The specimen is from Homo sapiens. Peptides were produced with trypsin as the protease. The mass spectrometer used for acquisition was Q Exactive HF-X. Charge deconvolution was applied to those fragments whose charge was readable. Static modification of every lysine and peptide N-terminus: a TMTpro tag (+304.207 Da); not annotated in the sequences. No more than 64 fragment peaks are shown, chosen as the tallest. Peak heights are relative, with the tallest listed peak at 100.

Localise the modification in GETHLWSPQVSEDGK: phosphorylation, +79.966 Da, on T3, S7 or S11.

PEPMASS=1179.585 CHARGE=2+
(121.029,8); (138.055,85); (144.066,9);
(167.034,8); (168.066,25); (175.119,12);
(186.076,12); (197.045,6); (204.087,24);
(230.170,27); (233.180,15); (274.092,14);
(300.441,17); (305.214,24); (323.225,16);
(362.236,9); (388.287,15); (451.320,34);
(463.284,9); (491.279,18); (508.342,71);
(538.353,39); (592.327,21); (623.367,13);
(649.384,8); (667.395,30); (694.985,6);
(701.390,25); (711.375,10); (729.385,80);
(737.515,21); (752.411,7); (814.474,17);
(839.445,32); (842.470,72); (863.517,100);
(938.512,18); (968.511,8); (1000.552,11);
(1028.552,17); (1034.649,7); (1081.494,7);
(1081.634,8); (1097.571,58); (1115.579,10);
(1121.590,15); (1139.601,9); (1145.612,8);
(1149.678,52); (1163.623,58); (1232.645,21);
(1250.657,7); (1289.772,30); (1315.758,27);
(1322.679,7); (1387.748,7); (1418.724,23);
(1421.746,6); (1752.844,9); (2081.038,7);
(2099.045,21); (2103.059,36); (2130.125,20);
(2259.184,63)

S7 bears the modification, and the peptide is GETHLWS(+79.97)PQVSEDGK. What is seen for b3 at 592.327, b4 at 729.385 and b5 at 842.470 fits S7 and does not fit T3. The ion evidence from y5 at 839.445, y6 at 938.512 and y8 at 1163.623 matches a modified S7 and not a modification on S11.

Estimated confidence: 99%
Interpreted peaks: 305.214 is cleaved tag, 362.236 is b1, 451.320 is y1, 463.284 is a2, 491.279 is b2, 508.342 is y2, 592.327 is b3, 623.367 is y3, 701.390 is a4, 711.375 is b4-H2O, 729.385 is b4, 752.411 is y4, 814.474 is a5, 839.445 is y5, 842.470 is b5, 938.512 is y6, 1000.552 is a6, 1028.552 is b6, 1097.571 is b7-H3PO4, 1145.612 is y8-H2O, 1163.623 is y8, 1232.645 is y9-H3PO4, 1322.679 is b9-H3PO4, 1418.724 is y10-H3PO4, 1421.746 is b10-H3PO4, 1752.844 is b13-H3PO4